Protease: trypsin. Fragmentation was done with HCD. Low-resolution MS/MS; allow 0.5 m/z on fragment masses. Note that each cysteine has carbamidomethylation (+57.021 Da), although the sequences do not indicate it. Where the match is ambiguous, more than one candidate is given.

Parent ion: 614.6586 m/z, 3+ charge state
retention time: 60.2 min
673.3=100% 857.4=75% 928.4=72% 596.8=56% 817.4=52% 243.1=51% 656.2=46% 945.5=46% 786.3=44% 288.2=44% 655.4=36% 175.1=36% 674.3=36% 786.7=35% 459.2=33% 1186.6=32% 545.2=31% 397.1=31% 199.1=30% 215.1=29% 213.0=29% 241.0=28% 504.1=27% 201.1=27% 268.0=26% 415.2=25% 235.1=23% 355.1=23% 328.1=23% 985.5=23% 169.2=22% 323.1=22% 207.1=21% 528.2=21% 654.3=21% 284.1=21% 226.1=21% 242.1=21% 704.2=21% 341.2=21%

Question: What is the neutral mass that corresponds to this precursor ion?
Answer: Mass (neutral) 1840.954 Da, computed as (m/z − 1.00728) × 3.

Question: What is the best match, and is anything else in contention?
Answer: LEATLQEEAAIQQELR
ID confidence: 0.99

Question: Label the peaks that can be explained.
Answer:
- y1, 175.1
- y2, 288.2
- y4, 545.2
- y5, 673.3
- y6, 786.3
- y7, 857.4
- y8, 928.4
- y10, 1186.6
- b2, 243.1
- b4, 415.2
- b5, 528.2
- b6, 656.2
- b9, 985.5
- b4-H2O, 397.1
- a2, 215.1
- y5 M+1, 674.3